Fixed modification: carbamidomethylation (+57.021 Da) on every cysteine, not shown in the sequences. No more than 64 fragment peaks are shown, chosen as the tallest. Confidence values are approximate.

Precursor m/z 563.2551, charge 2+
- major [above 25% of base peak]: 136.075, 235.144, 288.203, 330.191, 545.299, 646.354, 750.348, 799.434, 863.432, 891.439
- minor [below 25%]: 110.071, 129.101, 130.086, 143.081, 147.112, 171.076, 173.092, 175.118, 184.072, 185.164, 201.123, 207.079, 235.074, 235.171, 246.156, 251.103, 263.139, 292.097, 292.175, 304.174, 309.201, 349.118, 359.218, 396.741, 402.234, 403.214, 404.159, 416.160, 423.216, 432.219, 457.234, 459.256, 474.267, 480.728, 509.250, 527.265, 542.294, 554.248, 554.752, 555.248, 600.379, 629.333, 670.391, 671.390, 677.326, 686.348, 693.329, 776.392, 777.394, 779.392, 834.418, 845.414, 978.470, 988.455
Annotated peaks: 288.20: y2, 646.35: y6, 891.44: y9, 545.30: y5, 978.47: y10, 235.07: b2, 834.42: y8, 175.12: y1, 207.08: a2, 777.39: y7, 474.27: y4, 349.12: b4, 171.08: b2-CH4SO, 480.73: y10-H2O^2+, 416.16: b5-CH4SO, 629.33: y6-NH3, 292.10: b3, 554.25: precursor-H2O^2+
Peptide call: M(ox)SGGMTAADLR
ID confidence: very high, 99%
Mods: oxidation on M1
Share of listed intensity explained: 35%
Source protein: Alanine--tRNA ligase (alaS, P9WFW7)
Position in protein: 799-809
Measured neutral mass: 1124.496 Da
Order not shown by the fragments: A8-D9
Probably mixed in: YVLGSM(ox)GPGTK (2+, m/z 563.28): 147.11: y1, 263.14: b2, 402.23: y4, 459.26: y5, 693.33: y7, 750.35: y8, 863.43: y9

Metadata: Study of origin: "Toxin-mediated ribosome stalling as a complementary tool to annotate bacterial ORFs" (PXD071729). Organism(s): Mycobacterium tuberculosis H37Rv. Proteolysis was carried out with trypsin. Acquired on Orbitrap Eclipse.